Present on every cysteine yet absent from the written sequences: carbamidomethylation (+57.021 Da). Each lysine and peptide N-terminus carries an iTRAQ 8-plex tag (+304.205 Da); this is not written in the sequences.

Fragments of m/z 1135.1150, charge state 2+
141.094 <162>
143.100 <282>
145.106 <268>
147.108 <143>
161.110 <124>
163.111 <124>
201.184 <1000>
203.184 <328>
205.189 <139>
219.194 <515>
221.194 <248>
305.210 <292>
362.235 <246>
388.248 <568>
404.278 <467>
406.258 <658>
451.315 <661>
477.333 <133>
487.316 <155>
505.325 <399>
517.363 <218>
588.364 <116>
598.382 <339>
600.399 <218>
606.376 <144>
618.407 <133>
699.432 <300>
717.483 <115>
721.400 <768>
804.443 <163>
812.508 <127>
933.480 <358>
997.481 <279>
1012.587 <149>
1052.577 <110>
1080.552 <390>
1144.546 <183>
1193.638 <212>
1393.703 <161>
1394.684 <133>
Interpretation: TVTDM[+15.9949]EFLAELTFK
Confidence: 0.99
Next best: none in contention
Modifications: oxidation on M5; Formula: C89[13C]14H165N21[15N]2O31S; Theoretical neutral mass: 2268.2173 Da; Precursor error: -0.8 ppm; Cleavages seen: 11 of 13; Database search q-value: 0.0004; Protein: Beta-adaptin appendage C-terminal subdomain domain-containing protein (PtAP1/2beta, B7S4C6); Residues: 846-859; Observed mass: 2268.215 Da; Residues whose order the peaks leave open: M5-E6, A9-E10
Peak assignments: y1 451.315; y2 598.382; y3 699.432; y4 812.508; y6 1012.587; b1 406.258; b2 505.325; b3 606.376; b4 721.400; b6 997.481; b7 1144.546; b2-H2O 487.316; b3-H2O 588.364; b6-CH4SO 933.480; b7-CH4SO 1080.552; b10-CH4SO 1393.703; a2 477.333; cleaved tag 305.210

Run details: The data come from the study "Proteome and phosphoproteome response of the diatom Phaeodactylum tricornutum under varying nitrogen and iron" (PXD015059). Sample: Phaeodactylum tricornutum. The sample: material: cells. Enzymatic digestion was performed using trypsin. Measurements were performed with LTQ Orbitrap Velos as the instrument.